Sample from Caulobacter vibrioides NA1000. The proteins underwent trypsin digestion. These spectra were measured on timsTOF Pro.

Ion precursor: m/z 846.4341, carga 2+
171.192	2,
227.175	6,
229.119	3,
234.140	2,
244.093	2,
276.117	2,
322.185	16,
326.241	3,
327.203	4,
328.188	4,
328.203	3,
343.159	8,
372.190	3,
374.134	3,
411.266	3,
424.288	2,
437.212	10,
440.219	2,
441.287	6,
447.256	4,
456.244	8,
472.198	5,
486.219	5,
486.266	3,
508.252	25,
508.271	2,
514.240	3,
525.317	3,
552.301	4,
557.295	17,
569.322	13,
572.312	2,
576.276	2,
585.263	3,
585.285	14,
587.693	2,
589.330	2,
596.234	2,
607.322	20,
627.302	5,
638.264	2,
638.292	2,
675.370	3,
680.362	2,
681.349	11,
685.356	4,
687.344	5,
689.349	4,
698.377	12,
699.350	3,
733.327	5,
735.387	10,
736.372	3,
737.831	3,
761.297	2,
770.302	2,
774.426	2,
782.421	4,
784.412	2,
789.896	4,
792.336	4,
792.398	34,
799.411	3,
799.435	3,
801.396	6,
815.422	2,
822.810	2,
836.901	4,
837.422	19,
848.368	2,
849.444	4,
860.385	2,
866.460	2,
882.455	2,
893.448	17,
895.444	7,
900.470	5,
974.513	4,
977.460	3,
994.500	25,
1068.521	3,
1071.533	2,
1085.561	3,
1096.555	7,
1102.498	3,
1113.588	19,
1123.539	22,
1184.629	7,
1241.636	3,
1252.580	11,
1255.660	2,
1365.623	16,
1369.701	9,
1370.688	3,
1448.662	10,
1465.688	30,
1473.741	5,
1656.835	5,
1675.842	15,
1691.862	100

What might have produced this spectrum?
LIVNEETTGQVADFR
Confidence: 99%
Other possibilities: nothing close

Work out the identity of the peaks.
{"322.185": "y2 +FR", "437.212": "y3 +D", "508.252": "y4 +A", "607.322": "y5 +V", "735.387": "y6 +Q", "792.398": "y7 +G", "893.448": "y8 +T", "994.500": "y9 +T", "1123.539": "y10 +E", "1252.580": "y11 +E", "1465.688": "y13 +VN", "789.896": "y14^2 +I", "227.175": "b2 +LI", "326.241": "b3 +V", "569.322": "b5 +NE", "698.377": "b6 +E", "799.411": "b7 +T", "900.470": "b8 +T", "1085.561": "b10 +GQ", "1184.629": "b11 +V", "1255.660": "b12 +A", "1370.688": "b13 +D", "977.460": "y9-NH3", "1448.662": "y13-NH3", "552.301": "b5-NH3", "680.362": "b6-H2O", "681.349": "b6-NH3", "882.455": "b8-H2O", "1068.521": "b10-NH3", "837.422": "parent-H2O^2", "1691.862": "parent", "244.093": "int NE", "327.203": "int IVN", "343.159": "int VNE", "456.244": "int IVNE"}

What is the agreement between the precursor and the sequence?
Against the calculated m/z of 846.4336, the error is +0.6 ppm.